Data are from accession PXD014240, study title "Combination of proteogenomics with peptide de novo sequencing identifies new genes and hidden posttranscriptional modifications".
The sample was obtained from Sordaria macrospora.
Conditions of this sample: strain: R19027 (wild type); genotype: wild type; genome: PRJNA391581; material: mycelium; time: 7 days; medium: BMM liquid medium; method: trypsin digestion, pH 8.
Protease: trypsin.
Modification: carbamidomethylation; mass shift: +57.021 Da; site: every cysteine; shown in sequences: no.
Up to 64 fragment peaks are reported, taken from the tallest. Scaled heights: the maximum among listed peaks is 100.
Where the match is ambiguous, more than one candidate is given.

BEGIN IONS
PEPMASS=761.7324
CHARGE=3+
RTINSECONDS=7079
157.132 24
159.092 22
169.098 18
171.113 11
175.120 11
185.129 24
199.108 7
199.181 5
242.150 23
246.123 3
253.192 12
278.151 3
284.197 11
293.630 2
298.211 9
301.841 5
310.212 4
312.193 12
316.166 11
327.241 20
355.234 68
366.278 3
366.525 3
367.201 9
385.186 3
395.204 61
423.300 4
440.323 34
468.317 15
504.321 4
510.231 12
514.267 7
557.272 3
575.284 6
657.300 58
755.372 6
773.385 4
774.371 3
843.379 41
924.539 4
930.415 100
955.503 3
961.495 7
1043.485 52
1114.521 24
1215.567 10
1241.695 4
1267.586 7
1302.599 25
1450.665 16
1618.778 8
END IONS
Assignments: 157.132 (a2), 159.092 (imm. W), 169.098 (internal PA), 171.113 (internal LG), 175.120 (y1), 185.129 (b2), 199.108 (internal PT), 284.197 (internal LLG), 298.211 (b3), 312.193 (internal IPT), 316.166 (internal PAF), 327.241 (a4), 355.234 (b4), 367.201 (internal PTPA), 395.204 (y3), 440.323 (a5), 468.317 (b5), 510.231 (y4), 514.267 (internal PTPAF), 575.284 (internal PAFSTA), 657.300 (y5), 843.379 (y6), 930.415 (y7), 1043.485 (y8), 1114.521 (y9), 1215.567 (y10), 1302.599 (y11)
Top hit: ALLGIPTPAFSTALSWFDGYR (confidence 99%)
Mods: none; Calculated mass: 2282.1736 Da; Precursor error: +0.8 ppm; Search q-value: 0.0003; Source protein: 6-phosphogluconate dehydrogenase, decarboxylating (SMACR_02832, A0A8S9A005); Location: 416-436